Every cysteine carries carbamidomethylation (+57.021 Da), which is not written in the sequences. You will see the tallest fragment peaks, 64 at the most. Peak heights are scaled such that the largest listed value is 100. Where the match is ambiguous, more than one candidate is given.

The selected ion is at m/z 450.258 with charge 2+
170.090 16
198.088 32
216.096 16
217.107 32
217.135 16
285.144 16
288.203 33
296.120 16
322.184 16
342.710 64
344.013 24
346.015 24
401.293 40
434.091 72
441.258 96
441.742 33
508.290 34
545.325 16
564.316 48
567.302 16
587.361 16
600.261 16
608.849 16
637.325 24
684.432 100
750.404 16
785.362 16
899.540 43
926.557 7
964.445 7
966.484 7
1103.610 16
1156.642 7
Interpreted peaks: y_5 684.432, parent-H2O²⁺ 441.258, y_5²⁺ 342.710, y_3 401.293, y_2 288.203, parent-NH3²⁺ 441.742, b_2-H2O 198.088, b_2 216.096, b_3-NH3 296.120, y_4 587.361
Interpretation: QSPWLLR
How sure: very likely
Mods: none
Formula: C42H66N12O10
Calculated mass: 898.5025 Da
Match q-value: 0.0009
Observed mass: 898.501 Da
Residues the ladder does not order: Q1-S2, L6-R7

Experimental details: Sample details: organism: Schwanniomyces etchellsii; strain: CECT 11406; material: yeast cells. The digesting enzyme was trypsin. The peptides were measured on TripleTOF 6600+.